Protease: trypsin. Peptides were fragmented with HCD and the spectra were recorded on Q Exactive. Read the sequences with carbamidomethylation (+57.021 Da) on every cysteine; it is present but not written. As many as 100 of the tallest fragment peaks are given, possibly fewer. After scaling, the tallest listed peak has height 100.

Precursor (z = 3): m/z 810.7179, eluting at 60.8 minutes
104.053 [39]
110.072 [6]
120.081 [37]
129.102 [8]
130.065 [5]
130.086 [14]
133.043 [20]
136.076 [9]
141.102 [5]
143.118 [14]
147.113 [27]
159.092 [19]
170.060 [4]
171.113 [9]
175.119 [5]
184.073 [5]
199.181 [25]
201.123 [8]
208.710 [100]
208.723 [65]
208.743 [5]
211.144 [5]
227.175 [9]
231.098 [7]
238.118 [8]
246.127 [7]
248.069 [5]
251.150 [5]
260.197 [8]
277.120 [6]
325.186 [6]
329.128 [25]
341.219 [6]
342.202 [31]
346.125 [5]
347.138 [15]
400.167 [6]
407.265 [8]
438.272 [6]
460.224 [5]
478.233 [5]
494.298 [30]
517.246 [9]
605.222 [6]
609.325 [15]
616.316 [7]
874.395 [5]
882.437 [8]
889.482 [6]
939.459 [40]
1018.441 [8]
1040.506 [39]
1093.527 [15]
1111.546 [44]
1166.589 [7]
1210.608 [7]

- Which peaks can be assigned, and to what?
  y1 +K	147.11
y2 +L	260.20
y3 +F	407.27
y4 +S	494.30
y5 +D	609.33
y7 +SW	882.44
y8 +G	939.46
y9 +T	1040.51
y10 +A	1111.55
y11 +V	1210.61
b3 +VSC	347.14
b4 +L	460.22
b5 +G	517.25
b6 +V	616.32
b10	1018.44
y1-H2O	129.10
y1-NH3	130.09
y10-H2O	1093.53
b3-H2O	329.13
internal-LG-CO	143.12
internal-LG	171.11
internal-VT	201.12
internal-TE	231.10
internal-SC	248.07
internal-TED	346.13
immonium M	104.05
immonium F	120.08
immonium C(cam)	133.04
immonium W	159.09

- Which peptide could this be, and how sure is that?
    VSCLGVTEDGMAVATGSWDSFLK: 0.99

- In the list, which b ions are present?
  b3, b4, b5, b6 and b10.